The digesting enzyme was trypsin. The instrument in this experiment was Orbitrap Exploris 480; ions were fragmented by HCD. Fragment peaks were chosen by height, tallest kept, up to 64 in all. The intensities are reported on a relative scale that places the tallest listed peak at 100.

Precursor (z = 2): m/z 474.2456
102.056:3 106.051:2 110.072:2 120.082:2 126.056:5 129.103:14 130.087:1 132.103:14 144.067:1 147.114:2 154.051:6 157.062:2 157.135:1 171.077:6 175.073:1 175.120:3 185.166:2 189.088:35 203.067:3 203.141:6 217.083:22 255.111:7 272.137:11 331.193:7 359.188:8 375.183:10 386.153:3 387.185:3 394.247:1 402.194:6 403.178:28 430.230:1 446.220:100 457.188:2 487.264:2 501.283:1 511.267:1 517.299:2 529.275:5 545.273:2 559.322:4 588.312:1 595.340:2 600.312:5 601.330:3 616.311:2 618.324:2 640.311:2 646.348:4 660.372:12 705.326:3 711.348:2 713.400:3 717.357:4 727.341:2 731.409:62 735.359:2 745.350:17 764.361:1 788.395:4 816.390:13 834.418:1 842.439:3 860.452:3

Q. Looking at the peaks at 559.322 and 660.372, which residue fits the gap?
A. The gap equals 101.050 and corresponds to threonine (T), which has a residue mass of 101.048.

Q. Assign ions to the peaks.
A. 132.10 is y1 +L, 203.14 is y2 +A, 559.32 is y5 +RAE, 660.37 is y6 +T, 731.41 is y7 +A, 860.45 is y8 +E, 217.08 is b2 +SE, 545.27 is b5 +ATR, 616.31 is b6 +A, 745.35 is b7 +E, 816.39 is b8 +A, 713.40 is y7-H2O, 842.44 is y8-H2O, 727.34 is b7-H2O, 189.09 is a2, 588.31 is a6, 717.36 is a7, 788.40 is a8, 102.06 is immonium E

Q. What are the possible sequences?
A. {"SEATRAEAL": "99%"}

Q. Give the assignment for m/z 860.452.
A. For m/z 860.452, the assignment is y8: the last 8 residues (EATRAEAL), charge 1+.

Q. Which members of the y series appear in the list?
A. y1, y2, y5, y6, y7 and y8.

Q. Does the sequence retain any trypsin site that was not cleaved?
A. 1 skipped, after R5.

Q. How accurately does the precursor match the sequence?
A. The calculated m/z comes out at 474.2433, for an error of +4.9 ppm.